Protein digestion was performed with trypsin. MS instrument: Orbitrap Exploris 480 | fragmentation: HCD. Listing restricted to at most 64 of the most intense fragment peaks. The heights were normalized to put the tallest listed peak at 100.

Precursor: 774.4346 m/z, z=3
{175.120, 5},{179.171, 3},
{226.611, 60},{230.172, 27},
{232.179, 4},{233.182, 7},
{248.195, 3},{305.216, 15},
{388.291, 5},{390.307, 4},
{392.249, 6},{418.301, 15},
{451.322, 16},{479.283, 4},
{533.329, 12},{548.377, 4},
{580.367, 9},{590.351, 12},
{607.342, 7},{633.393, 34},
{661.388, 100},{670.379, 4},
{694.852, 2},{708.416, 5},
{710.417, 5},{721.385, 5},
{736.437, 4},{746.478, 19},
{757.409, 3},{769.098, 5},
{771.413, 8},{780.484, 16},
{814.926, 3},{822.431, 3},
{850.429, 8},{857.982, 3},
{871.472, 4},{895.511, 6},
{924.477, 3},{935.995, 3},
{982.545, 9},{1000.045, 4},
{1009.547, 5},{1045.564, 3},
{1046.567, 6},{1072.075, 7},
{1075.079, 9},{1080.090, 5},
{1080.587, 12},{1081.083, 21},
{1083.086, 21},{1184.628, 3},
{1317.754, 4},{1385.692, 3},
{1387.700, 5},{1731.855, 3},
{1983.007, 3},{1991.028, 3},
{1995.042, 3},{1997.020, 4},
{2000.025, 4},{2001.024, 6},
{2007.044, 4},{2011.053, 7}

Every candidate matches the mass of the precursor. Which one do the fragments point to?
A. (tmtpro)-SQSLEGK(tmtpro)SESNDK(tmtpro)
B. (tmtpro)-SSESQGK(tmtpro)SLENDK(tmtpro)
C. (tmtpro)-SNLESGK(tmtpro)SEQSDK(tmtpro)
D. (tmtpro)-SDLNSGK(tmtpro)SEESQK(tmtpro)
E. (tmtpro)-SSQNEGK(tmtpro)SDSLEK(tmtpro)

Answer: E

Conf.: almost certain, 99%
Annotated peaks: 305.216: cleaved tag, 392.249: b1, 451.322: y1, 479.283: b2, 580.367: y2, 607.342: b3, 670.379: b7++, 721.385: b4, 736.437: y8++, 771.413: b9++, 780.484: y4, 814.926: b10++, 822.431: a5, 850.429: b5, 857.982: y10++, 871.472: b11++, 895.511: y5, 935.995: b12++, 982.545: y6